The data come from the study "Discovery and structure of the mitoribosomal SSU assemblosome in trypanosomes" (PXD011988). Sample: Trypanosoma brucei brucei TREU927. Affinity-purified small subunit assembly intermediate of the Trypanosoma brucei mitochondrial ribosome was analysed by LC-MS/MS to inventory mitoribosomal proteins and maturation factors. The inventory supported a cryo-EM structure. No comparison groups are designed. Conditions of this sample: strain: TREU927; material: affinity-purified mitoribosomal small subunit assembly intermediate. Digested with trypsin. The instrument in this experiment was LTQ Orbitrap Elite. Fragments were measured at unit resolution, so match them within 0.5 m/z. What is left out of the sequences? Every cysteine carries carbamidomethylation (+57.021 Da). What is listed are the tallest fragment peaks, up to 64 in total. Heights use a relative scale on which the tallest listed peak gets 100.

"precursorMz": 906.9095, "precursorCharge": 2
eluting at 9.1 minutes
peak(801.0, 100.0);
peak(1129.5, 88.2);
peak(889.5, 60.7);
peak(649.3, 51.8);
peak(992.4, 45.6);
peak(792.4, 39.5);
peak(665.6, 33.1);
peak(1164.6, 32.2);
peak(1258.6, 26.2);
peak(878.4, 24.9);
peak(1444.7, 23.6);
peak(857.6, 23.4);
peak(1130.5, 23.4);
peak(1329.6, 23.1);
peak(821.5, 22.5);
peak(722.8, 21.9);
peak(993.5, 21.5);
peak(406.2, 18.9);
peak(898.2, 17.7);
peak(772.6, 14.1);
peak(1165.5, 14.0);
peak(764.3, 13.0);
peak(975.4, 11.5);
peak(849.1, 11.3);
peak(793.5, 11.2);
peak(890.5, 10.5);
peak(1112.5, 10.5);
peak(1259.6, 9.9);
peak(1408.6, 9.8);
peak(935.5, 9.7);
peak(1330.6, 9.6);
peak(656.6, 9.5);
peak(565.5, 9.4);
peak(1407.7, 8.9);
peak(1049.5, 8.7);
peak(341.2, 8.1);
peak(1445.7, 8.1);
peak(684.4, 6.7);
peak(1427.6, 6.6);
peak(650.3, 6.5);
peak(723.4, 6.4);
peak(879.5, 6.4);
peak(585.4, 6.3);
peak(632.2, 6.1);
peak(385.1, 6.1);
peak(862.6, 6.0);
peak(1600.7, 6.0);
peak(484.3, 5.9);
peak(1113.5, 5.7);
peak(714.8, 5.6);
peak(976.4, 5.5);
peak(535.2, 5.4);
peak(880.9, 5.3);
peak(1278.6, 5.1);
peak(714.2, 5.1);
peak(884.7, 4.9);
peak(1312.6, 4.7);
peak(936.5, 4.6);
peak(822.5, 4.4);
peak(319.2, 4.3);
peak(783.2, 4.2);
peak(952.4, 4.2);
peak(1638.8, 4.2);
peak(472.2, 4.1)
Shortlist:
1) VLGVDAEHNNDNESSGR - 0.99
PTMs: none | Theoretical neutral mass: 1811.8034 Da | Error: +0.6 ppm | Cleavages seen: 15 of 16 | Protein: Uncharacterized protein (Tb08.28L1.130, Q57YZ6) | Precursor neutral mass: 1811.804 Da | Residues the ladder does not order: S15-G16
Marked peaks:
- y3, 319.2
- y4, 406.2
- y5, 535.2
- y6, 649.3
- y7, 764.3
- y8, 878.4
- y9, 992.4
- y10, 1129.5
- y10++, 565.5
- y11, 1258.6
- y12, 1329.6
- y12++, 665.6
- y13, 1444.7
- y13++, 722.8
- y14++, 772.6
- y15, 1600.7
- y15++, 801.0
- y16++, 857.6
- b5, 484.3
- b7, 684.4
- b8, 821.5
- b9, 935.5
- b10, 1049.5
- b11, 1164.6
- b12, 1278.6
- b13, 1407.7
- b16, 1638.8
- y6-NH3, 632.2
- y9-NH3, 975.4
- y10-NH3, 1112.5
- y12-NH3, 1312.6
- y13-NH3, 1427.6
- a4, 341.2
- prec-H2O++, 898.2
- y6 isotope, 650.3
- b8 isotope, 822.5
- y8 isotope, 879.5
- b9 isotope, 936.5
- y9-NH3 isotope, 976.4
- y9 isotope, 993.5
- y10-NH3 isotope, 1113.5
- y10 isotope, 1130.5
- b11 isotope, 1165.5
- y11 isotope, 1259.6
- y12 isotope, 1330.6
- b13 isotope, 1408.6
- y13 isotope, 1445.7